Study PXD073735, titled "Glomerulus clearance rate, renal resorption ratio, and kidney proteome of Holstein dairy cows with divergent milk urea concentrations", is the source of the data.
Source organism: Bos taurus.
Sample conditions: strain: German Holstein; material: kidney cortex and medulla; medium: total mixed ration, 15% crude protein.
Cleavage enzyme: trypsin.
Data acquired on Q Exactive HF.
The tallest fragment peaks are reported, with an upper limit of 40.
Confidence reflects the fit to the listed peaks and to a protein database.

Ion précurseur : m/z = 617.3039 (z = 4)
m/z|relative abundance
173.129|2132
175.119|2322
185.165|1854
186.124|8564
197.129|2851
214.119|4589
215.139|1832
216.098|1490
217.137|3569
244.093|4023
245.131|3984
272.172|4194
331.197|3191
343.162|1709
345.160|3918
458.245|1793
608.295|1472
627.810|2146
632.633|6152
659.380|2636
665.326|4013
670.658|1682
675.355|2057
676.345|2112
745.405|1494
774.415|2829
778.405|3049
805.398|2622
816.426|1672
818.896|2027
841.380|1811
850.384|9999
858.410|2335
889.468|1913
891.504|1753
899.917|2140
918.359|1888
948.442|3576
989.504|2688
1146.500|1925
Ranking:
* NVMLLPVGSADDGAHSQN[Deamidated]EKLNR (prob. 75%)
* NVMLLPVGSADDGAHSQNEKLN[Deamidated]R (prob. 20%)
These differ only in where the modification sits.
Source protein: Cytosolic non-specific dipeptidase (CNDP2, Q3ZC84)
Neutral mass: 2465.186 Da
Peak annotations for the leading candidate:
850.384,y16(2+)
186.124,a2
632.633,y18(3+)
214.119,b2
244.093,int. QN[Deamidated]
245.131,int. ML
345.160,b3
948.442,y18(2+)
217.137,int. ML-28
197.129,int. PV
774.415,y6
989.504,y8
659.380,y5
175.119,y1
627.810,y11(2+)
899.917,y17(2+)
841.380,y16-18(2+)
458.245,b4
216.098,int. SQ